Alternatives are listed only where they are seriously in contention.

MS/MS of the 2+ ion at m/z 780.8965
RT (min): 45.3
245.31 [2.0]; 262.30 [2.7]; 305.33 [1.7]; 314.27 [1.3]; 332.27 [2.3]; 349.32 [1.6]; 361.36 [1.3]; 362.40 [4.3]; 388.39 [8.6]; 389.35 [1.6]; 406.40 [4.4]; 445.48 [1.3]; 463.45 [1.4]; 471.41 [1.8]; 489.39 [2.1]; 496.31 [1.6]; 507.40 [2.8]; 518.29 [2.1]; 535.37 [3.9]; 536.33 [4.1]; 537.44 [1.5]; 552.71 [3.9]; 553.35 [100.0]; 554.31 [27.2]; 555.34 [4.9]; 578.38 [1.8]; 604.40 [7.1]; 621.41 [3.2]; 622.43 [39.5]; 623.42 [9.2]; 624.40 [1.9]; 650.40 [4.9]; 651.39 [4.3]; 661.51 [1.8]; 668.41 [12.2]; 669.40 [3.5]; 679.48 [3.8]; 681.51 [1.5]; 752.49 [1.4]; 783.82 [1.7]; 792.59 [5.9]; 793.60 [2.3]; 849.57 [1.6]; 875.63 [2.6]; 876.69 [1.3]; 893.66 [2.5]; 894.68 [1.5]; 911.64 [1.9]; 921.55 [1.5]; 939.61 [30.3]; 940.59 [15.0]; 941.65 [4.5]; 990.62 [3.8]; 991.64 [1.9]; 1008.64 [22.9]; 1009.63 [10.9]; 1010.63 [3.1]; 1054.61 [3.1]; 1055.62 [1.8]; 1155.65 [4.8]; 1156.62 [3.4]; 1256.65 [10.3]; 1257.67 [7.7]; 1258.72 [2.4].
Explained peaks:
mz,ion
262.30,y2
349.32,y3
553.35,y5
668.41,y6
939.61,y9
1054.61,y10
1155.65,y11
406.40,b1
507.40,b2
622.43,b3
679.48,b4
792.59,b5
893.66,b6
1008.64,b7
332.27,y3-17
535.37,y5-18
536.33,y5-17
650.40,y6-18
489.39,b2-18
604.40,b3-18
875.63,b6-18
990.62,b7-18
537.44,y5-17 iso1
554.31,y5 iso1
623.42,b3 iso1
669.40,y6 iso1
793.60,b5 iso1
876.69,b6-18 iso1
894.68,b6 iso1
940.59,y9 iso1
1009.63,b7 iso1
1055.62,y10 iso1
1156.62,y11 iso1
Suggested sequence: [iTRAQ8plex]-TTDGLTN[Deamidated]GFSSR
Match probability: 0.99
Modifications: an iTRAQ 8-plex tag on the N-terminus and deamidation on N7
Theoretical neutral mass: 1559.7734 Da
Error: +3.2 ppm
Matched intensity: 79%
Precursor neutral mass: 1559.778 Da
Residues whose order the peaks leave open: G8-F9, S11-R12

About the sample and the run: The sample was sourced from Rattus rattus. Peptides were produced with trypsin as the protease. The spectra come from LTQ Orbitrap Velos, and fragmentation was by CID. Low-resolution MS/MS; allow 0.5 m/z on fragment masses.